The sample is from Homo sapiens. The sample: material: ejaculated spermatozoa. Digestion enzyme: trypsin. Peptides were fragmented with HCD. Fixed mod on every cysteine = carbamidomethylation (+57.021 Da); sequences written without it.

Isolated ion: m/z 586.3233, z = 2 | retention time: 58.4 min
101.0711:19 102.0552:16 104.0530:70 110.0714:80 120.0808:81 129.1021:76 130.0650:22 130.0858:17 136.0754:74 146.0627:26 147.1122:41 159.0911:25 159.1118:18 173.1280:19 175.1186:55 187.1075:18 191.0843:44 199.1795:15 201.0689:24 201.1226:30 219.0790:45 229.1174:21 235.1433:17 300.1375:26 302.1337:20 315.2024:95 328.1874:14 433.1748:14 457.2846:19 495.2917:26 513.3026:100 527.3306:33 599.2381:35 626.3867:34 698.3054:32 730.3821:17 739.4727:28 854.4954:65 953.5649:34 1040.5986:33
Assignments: 147.1122: y1; 315.2024: y3; 513.3026: y5; 626.3867: y6; 739.4727: y7; 854.4954: y8; 953.5649: y9; 1040.5986: y10; 219.0790: b2; 433.1748: b4; 129.1021: y1-H2O; 130.0858: y1-NH3; 201.1226: y2-NH3; 495.2917: y5-H2O; 201.0689: b2-H2O; 300.1375: b3-H2O; 191.0843: a2; 159.1118: int(SV-CO); 187.1075: int(SV); 229.1174: int(DL); 302.1337: int(SVD); 328.1874: int(VDL); 104.0530: imm(M)
Matches:
#1 MSVDLLPTPAK (prob. 99%)
PTMs: none | Explained intensity: 60% | Protein: Dynein axonemal heavy chain 6 (DNAH6, Q9C0G6) | Residues: 2280-2290 | Taxon: Homo sapiens | Observed mass: 1170.632 Da